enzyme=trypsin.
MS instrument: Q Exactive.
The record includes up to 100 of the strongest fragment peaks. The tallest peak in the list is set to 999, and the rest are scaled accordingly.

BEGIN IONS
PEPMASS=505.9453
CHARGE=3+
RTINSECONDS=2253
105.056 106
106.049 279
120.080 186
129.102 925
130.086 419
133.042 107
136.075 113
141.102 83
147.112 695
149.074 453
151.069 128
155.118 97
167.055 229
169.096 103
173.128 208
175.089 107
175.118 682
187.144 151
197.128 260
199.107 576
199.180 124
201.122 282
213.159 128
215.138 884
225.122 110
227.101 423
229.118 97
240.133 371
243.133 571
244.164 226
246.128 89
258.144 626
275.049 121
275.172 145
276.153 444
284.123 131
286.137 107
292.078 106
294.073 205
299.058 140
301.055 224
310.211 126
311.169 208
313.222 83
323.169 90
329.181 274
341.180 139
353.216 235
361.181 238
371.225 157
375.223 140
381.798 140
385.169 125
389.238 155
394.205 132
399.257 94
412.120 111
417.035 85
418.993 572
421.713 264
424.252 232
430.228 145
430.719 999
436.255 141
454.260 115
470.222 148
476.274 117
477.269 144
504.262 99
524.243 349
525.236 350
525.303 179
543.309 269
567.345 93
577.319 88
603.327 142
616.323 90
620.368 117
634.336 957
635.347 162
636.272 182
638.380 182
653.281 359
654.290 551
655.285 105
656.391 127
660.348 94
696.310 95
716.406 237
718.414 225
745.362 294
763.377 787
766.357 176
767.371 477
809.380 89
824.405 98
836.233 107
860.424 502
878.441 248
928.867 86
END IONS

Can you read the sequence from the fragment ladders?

The precursor ion (m/z 505.9453, charge 3+) has a neutral mass of 1514.814 Da.

The y ions, taken from the C-terminus, build up from water plus a proton (19.018):
y1 147.112: +128.094 = K
y2 276.153: +129.041 = E
y3 389.238: +113.085 = L/I
y4 476.274: +87.036 = S
y5 577.319: +101.045 = T
y6 634.336: +57.017 = G
y7 763.377: +129.041 = E
y8 860.424: +97.047 = P
Spacing between the final y ion and MH+: 655.40 = a gap, left open

b series, N-terminal end first, starting from the mass of a proton (1.007):
b2 258.144: +257.137 = a mass that would fit E + K, or R + T
b3 371.225: +113.081 = L/I
b ion 656.391: +285.166 = a mass that would fit V + W

These singly charged ions give only part of the sequence: [257.137]L[285.166]PEGTSLEK. Any L could be I.

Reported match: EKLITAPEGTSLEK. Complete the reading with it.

The gap of 257.137 is EK, calculated 257.138.
The gap of 285.166 is ITA, calculated 285.169.
Calculated mass 1514.819 Da; observed 1514.814 Da.

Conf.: firm, 99%
Identified fragments:
mz,ion
147.11,y1
276.15,y2
389.24,y3
476.27,y4
577.32,y5
634.34,y6
763.38,y7
860.42,y8
430.72,y8++
258.14,b2
371.23,b3
656.39,b6
129.10,y1-H2O
130.09,y1-NH3
616.32,y6-H2O
745.36,y7-H2O
421.71,y8-H2O++
240.13,b2-H2O
353.22,b3-H2O
567.35,b5-H2O
638.38,b6-H2O
284.12,internal PEG
385.17,internal PEGT
399.26,internal LITA